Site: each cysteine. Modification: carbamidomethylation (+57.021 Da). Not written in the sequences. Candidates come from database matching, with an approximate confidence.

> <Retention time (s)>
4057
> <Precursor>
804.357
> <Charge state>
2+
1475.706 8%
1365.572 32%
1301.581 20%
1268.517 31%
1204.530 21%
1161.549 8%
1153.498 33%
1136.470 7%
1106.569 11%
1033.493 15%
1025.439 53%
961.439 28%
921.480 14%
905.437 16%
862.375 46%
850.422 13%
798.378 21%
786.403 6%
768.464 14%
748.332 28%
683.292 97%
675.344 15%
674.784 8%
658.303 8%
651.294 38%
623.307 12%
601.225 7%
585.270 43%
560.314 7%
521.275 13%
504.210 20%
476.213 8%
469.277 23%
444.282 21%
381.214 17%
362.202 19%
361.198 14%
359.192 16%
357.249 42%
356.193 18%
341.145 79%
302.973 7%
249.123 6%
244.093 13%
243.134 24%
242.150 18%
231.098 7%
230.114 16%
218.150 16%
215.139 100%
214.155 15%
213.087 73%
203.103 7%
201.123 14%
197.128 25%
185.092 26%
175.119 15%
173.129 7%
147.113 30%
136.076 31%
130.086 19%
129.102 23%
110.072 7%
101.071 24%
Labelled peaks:
y(1)	147.113
y(2)	218.150
y(3)	381.214
y(5)	585.270
y(6)	748.332
y(7)	862.375
y(8)	1025.439
y(9)	1153.498
y(10)	1268.517
y(11)	1365.572
y(11)^2	683.292
b(2)	243.134
y(1)-18	129.102
y(1)-17	130.086
y(2)-17	201.123
y(5)-64	521.275
y(7)-64	798.378
y(8)-64	961.439
y(9)-17	1136.470
y(10)-64	1204.530
y(11)-64	1301.581
y(11)-64^2	651.294
y(11)-17^2	674.784
a(2)	215.139
internal PD-28	185.092
internal PD	213.087
internal DQ	244.093
internal PDQ	341.145
internal PDQY	504.210
imm Q	101.071
imm Y	136.076
First choice: ELPDQYNYGM[Oxidation]YAK
Reliability: 0.99
Other possibilities: nothing close
Modifications: oxidation on M10
Protein match: Complement component C8 alpha chain (C8A, P07357)
Residues: 320-332
Taxon: Homo sapiens
Precursor neutral mass: 1606.699 Da
Order not fixed by the main ion series: E1-L2, G9-M10

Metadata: Species: Homo sapiens. Sample conditions: extract: depleted plasma, basic reversed-phase peptide fraction; fraction: 5. Tandem mass spectra were obtained by HCD.